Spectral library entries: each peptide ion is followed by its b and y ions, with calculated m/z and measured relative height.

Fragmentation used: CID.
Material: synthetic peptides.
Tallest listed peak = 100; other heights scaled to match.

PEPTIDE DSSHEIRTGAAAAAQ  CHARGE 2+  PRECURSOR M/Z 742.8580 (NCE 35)
218.114[1] <y2>; 289.151[1] <y3>; 290.098[1] <b3>; 360.188[2] <y4>; 413.196[1] <b7²⁺>
427.157[2] <b4>; 431.225[1] <y5>; 465.262[1] <y10²⁺>; 492.231[1] <b9²⁺>; 502.262[1] <y6>
527.749[4] <b10²⁺>; 556.200[8] <b5>; 559.283[1] <y7>; 563.268[11] <b11²⁺>; 598.786[43] <b12²⁺>
634.305[77] <b13²⁺>; 641.829[3] <y13²⁺>; 660.331[5] <y8>; 669.823[100] <b14²⁺>; 685.345[5] <y14²⁺>
816.432[10] <y9>; 825.385[5] <b7>; 926.433[2] <b8>; 929.516[9] <y10>; 983.454[2] <b9>
1054.491[6] <b10>; 1058.559[7] <y11>; 1125.528[7] <b11>; 1195.618[1] <y12>; 1196.565[11] <b12>
1267.603[8] <b13>; 1338.640[7] <b14>

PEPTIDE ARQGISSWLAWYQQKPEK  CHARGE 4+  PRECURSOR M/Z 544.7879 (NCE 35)
187.108[1] <y3²⁺>; 207.116[1] <b4²⁺>; 210.459[1] <y5³⁺>; 228.146[1] <b2>; 251.155[1] <y4²⁺>
253.145[1] <y6³⁺>; 263.658[6] <b5²⁺>; 276.155[1] <y2>; 307.174[3] <b6²⁺>; 307.499[3] <y7³⁺>
315.184[1] <y5²⁺>; 350.690[5] <b7²⁺>; 356.204[1] <b3>; 369.526[1] <y8³⁺>; 373.208[1] <y3>
379.214[1] <y6²⁺>; 413.226[5] <b4>; 430.900[10] <y10³⁺>; 443.730[23] <b8²⁺>; 460.745[6] <y7²⁺>
492.926[16] <y11³⁺>; 500.272[40] <b9²⁺>; 501.303[11] <y4>; 521.937[8] <y12³⁺>; 526.310[29] <b5>
550.947[1] <y13³⁺>; 553.785[27] <y8²⁺>; 589.304[100] <y9²⁺>; 613.342[7] <b6>; 628.830[5] <b11²⁺>
629.362[5] <y5>; 634.332[8] <b16³⁺>; 645.846[73] <y10²⁺>; 650.335[3] <y16³⁺>; 700.374[5] <b7>
702.369[4] <y17³⁺>; 710.362[8] <b12²⁺>; 738.885[33] <y11²⁺>; 757.420[2] <y6>; 774.391[1] <b13²⁺>
782.401[15] <y12²⁺>; 825.917[36] <y13²⁺>; 838.421[1] <b14²⁺>; 882.459[1] <y14²⁺>; 886.453[4] <b8>
902.468[1] <b15²⁺>; 920.484[1] <y7>; 950.995[1] <b16²⁺>; 974.999[1] <y16²⁺>; 999.537[1] <b9>
1015.516[1] <b17²⁺>; 1177.600[1] <y9>; 1256.653[1] <b11>

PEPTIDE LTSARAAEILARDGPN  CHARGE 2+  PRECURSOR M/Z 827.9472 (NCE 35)
287.135[1] <y3>; 302.171[1] <b3>; 373.208[1] <b4>; 402.162[1] <y4>; 428.238[1] <y8²⁺>
457.259[1] <b9²⁺>; 492.759[1] <y9²⁺>; 528.278[1] <y10²⁺>; 529.309[3] <b5>; 549.319[1] <b11²⁺>
558.263[2] <y5>; 600.346[1] <b6>; 627.370[6] <b12²⁺>; 629.300[3] <y6>; 641.847[2] <y12²⁺>
671.383[3] <b7>; 677.365[2] <y13²⁺>; 684.883[100] <b13²⁺>; 713.394[6] <b14²⁺>; 720.881[2] <y14²⁺>
742.384[4] <y7>; 761.920[15] <b15²⁺>; 771.405[7] <y15²⁺>; 800.426[14] <b8>; 855.468[6] <y8>
913.510[5] <b9>; 984.511[2] <y9>; 1026.594[6] <b10>; 1055.548[3] <y10>; 1097.631[4] <b11>
1126.585[5] <y11>; 1253.732[1] <b12>; 1282.686[1] <y12>; 1353.723[1] <y13>; 1368.759[1] <b13>
1425.781[1] <b14>; 1440.755[1] <y14>

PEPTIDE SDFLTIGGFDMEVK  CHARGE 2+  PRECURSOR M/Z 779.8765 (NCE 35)
246.181[2] <y2>; 350.135[8] <b3>; 375.224[3] <y3>; 413.194[1] <y7²⁺>; 463.219[6] <b4>
506.264[5] <y4>; 564.266[14] <b5>; 621.291[10] <y5>; 677.350[22] <b6>; 678.847[7] <y12²⁺>
734.372[13] <b7>; 736.361[1] <y13²⁺>; 768.360[8] <y6>; 791.393[2] <b8>; 825.381[39] <y7>
882.403[100] <y8>; 938.462[5] <b9>; 995.487[32] <y9>; 1053.489[5] <b10>; 1096.534[34] <y10>
1184.529[4] <b11>; 1209.618[6] <y11>; 1313.572[8] <b12>; 1356.687[1] <y12>; 1412.640[11] <b13>

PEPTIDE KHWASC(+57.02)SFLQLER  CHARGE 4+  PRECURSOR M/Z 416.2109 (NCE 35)
151.418[1] <b3³⁺>; 175.097[27] <b4³⁺>; 175.119[27] <y1>; 204.108[1] <b5³⁺>; 209.126[7] <y3²⁺>
257.452[1] <b6³⁺>; 262.142[1] <b4²⁺>; 266.161[1] <b2>; 273.156[11] <y4²⁺>; 286.462[3] <b7³⁺>
304.162[23] <y2>; 329.698[15] <y5²⁺>; 335.485[10] <b8³⁺>; 373.180[25] <b9³⁺>; 385.674[2] <b6²⁺>
403.232[2] <y6²⁺>; 417.246[1] <y3>; 429.190[9] <b7²⁺>; 452.240[1] <b3>; 453.561[3] <b11³⁺>
496.575[1] <b12³⁺>; 502.724[100] <b8²⁺>; 511.914[1] <y12³⁺>; 523.278[3] <b4>; 526.763[2] <y8²⁺>
545.304[39] <y4>; 559.266[61] <b9²⁺>; 570.279[3] <y9²⁺>; 610.310[1] <b5>; 623.295[45] <b10²⁺>
658.388[5] <y5>; 679.837[1] <b11²⁺>; 767.367[1] <y12²⁺>; 770.340[1] <b6>; 805.457[1] <y6>
857.372[1] <b7>; 892.489[1] <y7>; 1004.441[1] <b8>; 1117.525[1] <b9>